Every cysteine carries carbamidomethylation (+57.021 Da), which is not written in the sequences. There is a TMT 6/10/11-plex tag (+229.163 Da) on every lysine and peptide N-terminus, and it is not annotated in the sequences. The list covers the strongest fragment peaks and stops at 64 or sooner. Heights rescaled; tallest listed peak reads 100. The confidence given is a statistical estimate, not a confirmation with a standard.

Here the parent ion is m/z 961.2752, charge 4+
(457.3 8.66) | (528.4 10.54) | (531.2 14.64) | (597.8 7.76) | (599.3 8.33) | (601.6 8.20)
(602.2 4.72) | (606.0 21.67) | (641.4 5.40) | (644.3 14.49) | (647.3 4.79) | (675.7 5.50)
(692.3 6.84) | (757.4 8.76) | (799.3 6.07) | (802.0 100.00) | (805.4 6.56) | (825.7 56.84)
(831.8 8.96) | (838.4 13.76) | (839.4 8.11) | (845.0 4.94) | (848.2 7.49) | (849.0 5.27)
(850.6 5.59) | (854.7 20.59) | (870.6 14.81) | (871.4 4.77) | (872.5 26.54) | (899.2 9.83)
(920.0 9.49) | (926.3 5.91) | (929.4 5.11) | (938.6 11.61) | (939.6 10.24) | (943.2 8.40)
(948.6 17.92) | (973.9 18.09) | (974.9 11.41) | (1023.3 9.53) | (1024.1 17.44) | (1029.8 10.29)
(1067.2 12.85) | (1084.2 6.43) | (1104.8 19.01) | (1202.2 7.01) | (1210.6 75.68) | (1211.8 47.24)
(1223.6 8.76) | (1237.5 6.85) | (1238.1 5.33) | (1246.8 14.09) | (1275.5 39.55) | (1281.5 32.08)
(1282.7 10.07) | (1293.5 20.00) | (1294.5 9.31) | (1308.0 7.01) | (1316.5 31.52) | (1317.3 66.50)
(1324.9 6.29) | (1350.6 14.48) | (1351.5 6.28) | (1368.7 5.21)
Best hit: DVTFLNDCVGPEVEAAVKASAPGSVILLENLR
Assignment confidence: very high
PTMs: only the fixed ones; Elemental formula: C164[13C]8H283N41[15N]2O53S; Calculated mass: 3841.0701 Da; Precursor mass error: +0.4 ppm; Species: Saccharomyces cerevisiae; Precursor neutral mass: 3841.072 Da; Residues the ladder does not order: D1-F4, N6-C8, P11-V13, E14-A16, P22-V25, E29-R32
Marked peaks:
(457.3 8.66) "unknown" | (528.4 10.54) "unknown" | (531.2 14.64) "y4+" | (597.8 7.76) "unknown" | (599.3 8.33) "unknown" | (601.6 8.20) "unknown"
(602.2 4.72) "unknown" | (606.0 21.67) "y11++" | (641.4 5.40) "y12++" | (644.3 14.49) "y5+" | (647.3 4.79) "b9++" | (675.7 5.50) "unknown"
(692.3 6.84) "b4+" | (757.4 8.76) "y6+" | (799.3 6.07) "unknown" | (802.0 100.00) "unknown" | (805.4 6.56) "b5+" | (825.7 56.84) "unknown"
(831.8 8.96) "unknown" | (838.4 13.76) "unknown" | (839.4 8.11) "unknown" | (845.0 4.94) "unknown" | (848.2 7.49) "unknown" | (849.0 5.27) "unknown"
(850.6 5.59) "unknown" | (854.7 20.59) "unknown" | (870.6 14.81) "y7+" | (871.4 4.77) "y7+ 13C" | (872.5 26.54) "unknown" | (899.2 9.83) "y15++"
(920.0 9.49) "unknown" | (926.3 5.91) "unknown" | (929.4 5.11) "unknown" | (938.6 11.61) "unknown" | (939.6 10.24) "unknown" | (943.2 8.40) "unknown"
(948.6 17.92) "y16++" | (973.9 18.09) "b16++" | (974.9 11.41) "unknown" | (1023.3 9.53) "b17++" | (1024.1 17.44) "unknown" | (1029.8 10.29) "unknown"
(1067.2 12.85) "unknown" | (1084.2 6.43) "y19++" | (1104.8 19.01) "unknown" | (1202.2 7.01) "b18++" | (1210.6 75.68) "y11+" | (1211.8 47.24) "y11+ 13C"
(1223.6 8.76) "unknown" | (1237.5 6.85) "unknown" | (1238.1 5.33) "unknown" | (1246.8 14.09) "y22++" | (1275.5 39.55) "y23++ or b9-H2O+" | (1281.5 32.08) "b20++ or y12+"
(1282.7 10.07) "unknown" | (1293.5 20.00) "b9+" | (1294.5 9.31) "b9+ 13C" | (1308.0 7.01) "unknown" | (1316.5 31.52) "b21++" | (1317.3 66.50) "unknown"
(1324.9 6.29) "y24++" | (1350.6 14.48) "b10+" | (1351.5 6.28) "b10+ 13C" | (1368.7 5.21) "y13+"

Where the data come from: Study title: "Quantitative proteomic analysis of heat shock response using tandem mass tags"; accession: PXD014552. Sample from Saccharomyces cerevisiae. Yeast proteome changes during the heat shock response were quantified with TMT 2-plex labelling to assess the precision of peptide-level quantitation using multinotch MS3. Each labelled mix combines two conditions, was fractionated by basic-pH reversed-phase chromatography, and was analysed as a series of fractions; three such experiments were run. Experimental condition: run type: fraction series; method: TMT 2-plex, multinotch SPS-MS3, Orbitrap Fusion; fraction: super-fraction 8. Fragment m/z values are accurate only to about 0.5.